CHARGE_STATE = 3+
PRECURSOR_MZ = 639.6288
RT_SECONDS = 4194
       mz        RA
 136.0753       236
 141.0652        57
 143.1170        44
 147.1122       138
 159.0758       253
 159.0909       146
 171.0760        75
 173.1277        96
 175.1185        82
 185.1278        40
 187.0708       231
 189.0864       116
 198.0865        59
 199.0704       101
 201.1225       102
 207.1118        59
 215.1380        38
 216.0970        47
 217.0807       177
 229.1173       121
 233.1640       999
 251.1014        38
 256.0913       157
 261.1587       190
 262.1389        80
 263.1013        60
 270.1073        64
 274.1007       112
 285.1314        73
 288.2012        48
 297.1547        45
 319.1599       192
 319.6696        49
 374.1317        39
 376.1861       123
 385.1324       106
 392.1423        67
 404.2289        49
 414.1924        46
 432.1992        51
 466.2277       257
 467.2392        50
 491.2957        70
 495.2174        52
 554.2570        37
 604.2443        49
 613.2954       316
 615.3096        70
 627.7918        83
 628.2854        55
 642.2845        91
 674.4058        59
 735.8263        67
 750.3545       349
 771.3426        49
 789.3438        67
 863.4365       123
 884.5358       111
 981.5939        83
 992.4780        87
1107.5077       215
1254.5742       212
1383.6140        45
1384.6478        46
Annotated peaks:
141.0652	internal AS-H2O
147.1122	y1
159.0758	internal AS
187.0708	internal DA
189.0864	internal SE-CO
199.0704	internal SE-H2O
201.1225	internal LD-CO
217.0807	internal SE
229.1173	internal LD
233.1640	a2
256.0913	internal DAS-H2O
261.1587	b2
262.1389	y2
263.1013	internal FD
274.1007	internal DAS
285.1314	internal HF
319.1599	y3
374.1317	internal EFD-H2O
376.1861	b3
392.1423	internal EFD
432.1992	internal HFF
466.2277	y4
495.2174	internal DEIH
554.2570	y9^2
613.2954	y5
627.7918	y10^2
735.8263	y12^2
750.3545	y6
771.3426	y13^2
863.4365	y7
992.4780	y8
1107.5077	y9
1254.5742	y10
1383.6140	y11
Candidate sequences:
1. FLDASEFDEIHFFGDK - 99%
Intensity explained: 72% | Backbone bonds with an ion: 14 of 15 | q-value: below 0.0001 | Source protein: Phosphomannomutase (PTTT1_LOCUS18831, A0A8J9SUG9) | Location: 80-95 | Organism: Phaeodactylum tricornutum | Stretches of unproven order: F1-L2

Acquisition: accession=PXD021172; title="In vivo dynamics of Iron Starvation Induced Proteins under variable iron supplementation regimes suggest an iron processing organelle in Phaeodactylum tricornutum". Sample organism: Phaeodactylum tricornutum. Recorded for this sample: material: cells. For digestion, trypsin was used. The experiment used Q Exactive Plus as its mass spectrometer.